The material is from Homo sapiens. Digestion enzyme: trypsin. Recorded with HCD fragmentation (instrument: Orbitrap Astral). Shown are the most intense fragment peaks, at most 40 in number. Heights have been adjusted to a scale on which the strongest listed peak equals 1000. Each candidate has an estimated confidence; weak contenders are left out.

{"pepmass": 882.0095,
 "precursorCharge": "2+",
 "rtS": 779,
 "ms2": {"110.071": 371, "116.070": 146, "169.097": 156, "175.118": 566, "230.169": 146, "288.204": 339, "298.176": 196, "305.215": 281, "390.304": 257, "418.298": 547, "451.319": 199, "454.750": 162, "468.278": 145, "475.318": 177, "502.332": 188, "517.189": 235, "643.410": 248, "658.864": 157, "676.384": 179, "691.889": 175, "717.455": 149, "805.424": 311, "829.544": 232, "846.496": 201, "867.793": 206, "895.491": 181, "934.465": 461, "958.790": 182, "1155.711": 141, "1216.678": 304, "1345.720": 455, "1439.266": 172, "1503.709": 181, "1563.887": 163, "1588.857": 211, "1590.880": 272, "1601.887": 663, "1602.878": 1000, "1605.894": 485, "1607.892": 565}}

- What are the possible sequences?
  1) [+304.2071]-IEEEELTLTILR, 99%

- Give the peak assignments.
  175.118: y1
288.204: y2
305.215: cleaved tag
390.304: a1
418.298: b1
502.332: y4
676.384: b3
805.424: b4
829.544: y7
934.465: b5
1216.678: y10
1345.720: y11

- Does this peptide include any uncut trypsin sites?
  Missed cleavages: none.

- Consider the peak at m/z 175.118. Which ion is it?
  The ion at m/z 175.118 is y1, corresponding to the last residue (R), charge 1+.

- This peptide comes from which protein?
  Protein scribble homolog (SCRIB, Q14160), residues 722 to 733.